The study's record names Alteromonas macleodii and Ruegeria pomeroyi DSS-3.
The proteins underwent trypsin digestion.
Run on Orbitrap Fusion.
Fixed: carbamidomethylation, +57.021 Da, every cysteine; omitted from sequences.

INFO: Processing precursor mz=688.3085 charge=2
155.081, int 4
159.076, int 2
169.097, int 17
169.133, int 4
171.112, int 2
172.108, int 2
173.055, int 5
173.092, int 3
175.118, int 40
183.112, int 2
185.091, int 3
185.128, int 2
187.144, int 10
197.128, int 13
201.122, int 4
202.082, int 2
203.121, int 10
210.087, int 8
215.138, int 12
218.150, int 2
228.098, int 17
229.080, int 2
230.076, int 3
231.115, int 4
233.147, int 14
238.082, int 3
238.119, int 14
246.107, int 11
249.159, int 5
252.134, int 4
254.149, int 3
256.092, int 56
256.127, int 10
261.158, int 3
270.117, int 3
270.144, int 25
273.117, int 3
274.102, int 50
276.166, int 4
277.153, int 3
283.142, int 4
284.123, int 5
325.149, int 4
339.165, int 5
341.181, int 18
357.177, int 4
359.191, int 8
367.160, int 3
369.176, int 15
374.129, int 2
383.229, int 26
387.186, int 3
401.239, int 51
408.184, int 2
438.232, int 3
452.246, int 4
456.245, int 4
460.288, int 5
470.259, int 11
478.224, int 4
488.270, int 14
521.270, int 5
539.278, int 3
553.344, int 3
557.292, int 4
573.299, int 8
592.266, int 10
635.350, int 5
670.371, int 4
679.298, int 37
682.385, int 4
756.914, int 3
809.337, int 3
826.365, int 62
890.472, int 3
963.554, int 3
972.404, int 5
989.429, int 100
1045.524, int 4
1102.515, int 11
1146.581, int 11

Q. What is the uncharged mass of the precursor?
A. Evaluating 2 × (m/z − 1.00728) gives 1374.602 Da.

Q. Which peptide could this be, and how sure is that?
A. DGTIYFSNSTDR, 0.90; or DGTLYFSNSTDR, 0.05
These differ only by I and L, which have the same mass.

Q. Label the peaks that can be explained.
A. 989.429 is y8 | 826.365 is y7 | 256.092 is b3-H2O | 274.102 is b3 | 175.118 is y1 | 679.298 is y6 | 369.176 is b4-H2O | 197.128 is TI-H2O internal | 215.138 is TI internal | 246.107 is a3 | 1102.515 is y9 | 592.266 is y5 | 187.144 is TI-CO internal | 359.191 is a4 | 249.159 is IY-CO internal | 173.055 is b2 | 972.404 is y8-NH3 | 478.224 is y4 | 277.153 is IY internal | 387.186 is b4 | 273.117 is y2-NH3 | 809.337 is y7-NH3 | 159.076 is GT internal | 202.082 is SN internal

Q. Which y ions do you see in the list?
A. y1, y4, y5, y6, y7, y8 and y9.

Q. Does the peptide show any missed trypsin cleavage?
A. The peptide contains none.

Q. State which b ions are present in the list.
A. b2, b3 and b4.